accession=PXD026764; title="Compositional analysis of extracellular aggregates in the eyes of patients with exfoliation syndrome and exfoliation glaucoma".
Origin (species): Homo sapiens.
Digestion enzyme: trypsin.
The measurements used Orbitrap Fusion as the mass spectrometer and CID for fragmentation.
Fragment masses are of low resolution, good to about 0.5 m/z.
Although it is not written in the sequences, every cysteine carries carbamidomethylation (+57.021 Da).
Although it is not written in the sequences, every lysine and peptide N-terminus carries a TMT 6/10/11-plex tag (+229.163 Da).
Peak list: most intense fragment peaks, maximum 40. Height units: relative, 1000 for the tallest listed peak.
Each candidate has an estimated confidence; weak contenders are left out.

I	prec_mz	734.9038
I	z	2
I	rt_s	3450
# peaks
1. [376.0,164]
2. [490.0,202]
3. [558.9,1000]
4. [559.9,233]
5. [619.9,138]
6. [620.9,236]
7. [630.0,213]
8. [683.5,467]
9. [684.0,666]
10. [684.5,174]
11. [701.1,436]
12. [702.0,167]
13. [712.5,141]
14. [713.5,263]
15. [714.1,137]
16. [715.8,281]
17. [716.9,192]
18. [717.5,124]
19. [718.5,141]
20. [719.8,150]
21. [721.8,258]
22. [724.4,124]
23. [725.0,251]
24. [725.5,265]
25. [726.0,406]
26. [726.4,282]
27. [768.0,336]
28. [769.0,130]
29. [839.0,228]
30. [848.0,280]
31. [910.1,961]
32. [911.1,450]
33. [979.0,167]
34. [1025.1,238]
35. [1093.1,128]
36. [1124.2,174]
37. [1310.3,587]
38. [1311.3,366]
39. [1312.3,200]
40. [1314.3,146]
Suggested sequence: DVDAAFMNK
Probability: 90%
Theoretical neutral mass: 1467.7797 Da
Explained intensity: 53%
Bond coverage: 8 of 8
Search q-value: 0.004
Precursor neutral mass: 1467.793 Da
Assigned peaks:
376.0,y1
490.0,y2
620.9,y3
768.0,y4
839.0,y5
910.1,y6
1025.1,y7
1124.2,y8
558.9,b3
630.0,b4
701.1,b5
848.0,b6
979.0,b7
1093.1,b8
726.0,precursor-H2O^2
559.9,b3 M+1
702.0,b5 M+1
769.0,y4 M+1
911.1,y6 M+1